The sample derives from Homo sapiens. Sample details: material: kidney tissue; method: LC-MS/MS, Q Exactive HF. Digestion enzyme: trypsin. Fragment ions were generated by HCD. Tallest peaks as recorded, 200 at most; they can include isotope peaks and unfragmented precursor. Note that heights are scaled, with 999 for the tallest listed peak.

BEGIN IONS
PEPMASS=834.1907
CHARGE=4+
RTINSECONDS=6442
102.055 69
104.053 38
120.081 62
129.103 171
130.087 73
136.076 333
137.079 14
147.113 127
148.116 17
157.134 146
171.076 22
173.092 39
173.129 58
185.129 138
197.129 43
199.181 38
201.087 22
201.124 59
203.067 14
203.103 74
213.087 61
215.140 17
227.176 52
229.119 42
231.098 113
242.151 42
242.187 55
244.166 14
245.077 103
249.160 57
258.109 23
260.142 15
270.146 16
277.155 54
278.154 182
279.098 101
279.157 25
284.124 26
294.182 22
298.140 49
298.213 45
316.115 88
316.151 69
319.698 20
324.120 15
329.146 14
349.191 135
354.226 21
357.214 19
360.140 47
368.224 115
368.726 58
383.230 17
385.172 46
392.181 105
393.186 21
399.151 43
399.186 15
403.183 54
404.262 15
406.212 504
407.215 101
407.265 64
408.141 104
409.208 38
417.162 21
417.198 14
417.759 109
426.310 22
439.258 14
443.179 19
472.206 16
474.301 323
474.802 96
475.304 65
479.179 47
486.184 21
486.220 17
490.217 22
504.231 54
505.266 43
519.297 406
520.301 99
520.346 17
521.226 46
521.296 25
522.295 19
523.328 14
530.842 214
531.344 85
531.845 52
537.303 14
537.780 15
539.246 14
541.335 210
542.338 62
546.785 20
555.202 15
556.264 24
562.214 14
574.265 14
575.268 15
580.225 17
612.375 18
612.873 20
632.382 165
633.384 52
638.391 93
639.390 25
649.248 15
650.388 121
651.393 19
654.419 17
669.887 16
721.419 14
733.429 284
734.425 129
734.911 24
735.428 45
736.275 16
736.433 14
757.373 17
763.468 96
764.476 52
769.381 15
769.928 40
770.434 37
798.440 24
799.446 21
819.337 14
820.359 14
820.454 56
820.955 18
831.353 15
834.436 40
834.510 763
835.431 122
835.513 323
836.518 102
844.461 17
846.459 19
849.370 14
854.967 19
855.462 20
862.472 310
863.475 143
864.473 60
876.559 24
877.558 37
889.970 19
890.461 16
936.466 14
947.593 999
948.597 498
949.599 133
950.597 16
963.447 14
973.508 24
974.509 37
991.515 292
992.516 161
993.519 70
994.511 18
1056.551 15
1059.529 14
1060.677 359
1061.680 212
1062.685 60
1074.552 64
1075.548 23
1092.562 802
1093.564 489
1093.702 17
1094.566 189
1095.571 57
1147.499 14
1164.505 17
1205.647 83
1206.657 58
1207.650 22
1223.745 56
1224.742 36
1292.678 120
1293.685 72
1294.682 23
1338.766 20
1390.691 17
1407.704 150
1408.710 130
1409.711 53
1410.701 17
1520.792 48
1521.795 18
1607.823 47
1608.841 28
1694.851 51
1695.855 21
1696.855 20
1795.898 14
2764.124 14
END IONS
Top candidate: AILKDPPVILYDEATSSLDSITEETILGAMK
Match probability: 0.99
Mods: none
Chemical formula: C148H245N33O51S
Monoisotopic mass: 3332.7313 Da
Precursor error: +0.7 ppm
Matched intensity: 81%
Source protein: Iron-sulfur clusters transporter ABCB7, mitochondrial (ABCB7, O75027)
Location: 622-652
Organism: Homo sapiens
Order not shown by the fragments: A1-I2, E13-A14
Annotated peaks:
ion	m/z
immonium E	102.055
immonium M	104.053
y1-H2O	129.103
y1-NH3	130.087
immonium Y	136.076
immonium Y iso1	137.079
y1	147.113
y1 iso1	148.116
a2	157.134
int AT	173.092
int SL-CO	173.129
b2	185.129
int PV	197.129
int IL-CO	199.181
int EA	201.087
int SL	201.124
int DS	203.067
int TE-CO	203.103
int DP	213.087
int IT	215.140
int IL	227.176
int LD	229.119
int TE	231.098
int LGA	242.151
int LK	242.187
int DE	245.077
int LY-CO	249.160
y2-H2O	260.142
int LY	277.155
y2	278.154
int YD	279.098
y2 iso1	279.157
int PPV	294.182
int SLD-H2O	298.140
b3	298.213
int DEA	316.115
int SLD	316.151
b6 2+	319.698
y3	349.191
int LKD	357.214
int TEE	360.140
b7 2+	368.224
b7 2+ iso1	368.726
int LYD	392.181
int LYD iso1	393.186
int SSLD	403.183
y4	406.212
y4 iso1	407.215
int PPVI	407.265
int YDE	408.141
int DPPV	409.208
int DEAT	417.162
int DSIT	417.198
b8 2+	417.759
b4	426.310
b9 2+	474.301
b9 2+ iso1	474.802
b9 2+ iso2	475.304
int YDEA	479.179
int ILYD	505.266
y5	519.297
y5 iso1	520.301
int PPVIL	520.346
int LYDE	521.226
b5-H2O	523.328
b10 2+	530.842
b10 2+ iso1	531.344
b10 2+ iso2	531.845
y10-H2O 2+	537.780
b5	541.335
b5 iso1	542.338
y10 2+	546.785
b11 2+	612.375
b11 2+ iso1	612.873
y6	632.382
y6 iso1	633.384
b6	638.391
b6 iso1	639.390
b12 2+	669.887
y7	733.429
b14 2+	769.928
b14 2+ iso1	770.434
b15 2+	820.454
b15 2+ iso1	820.955
y8-H2O	844.461
b16-H2O 2+	854.967
b16-H2O 2+ iso1	855.462
y8	862.472
y8 iso1	863.475
y8 iso2	864.473
b9	947.593
b9 iso1	948.597
b9 iso2	949.599
b9 iso3	950.597
y9-H2O	973.508
y9	991.515
y9 iso1	992.516
y9 iso2	993.519
b20-NH3 2+	1056.551
b10	1060.677
b10 iso1	1061.680
b10 iso2	1062.685
y10-H2O	1074.552
y10-H2O iso1	1075.548
y10	1092.562
y10 iso1	1093.564
y10 iso2	1094.566
y10 iso3	1095.571
y11	1205.647
y11 iso1	1206.657
y11 iso2	1207.650
b11	1223.745
b11 iso1	1224.742
y12	1292.678
y12 iso1	1293.685
y12 iso2	1294.682
b12	1338.766
y13-NH3	1390.691
y13	1407.704
y13 iso1	1408.710
y13 iso2	1409.711
y14	1520.792
y14 iso1	1521.795
y15	1607.823
y15 iso1	1608.841
y16	1694.851
y16 iso1	1695.855
y16 iso2	1696.855
y17	1795.898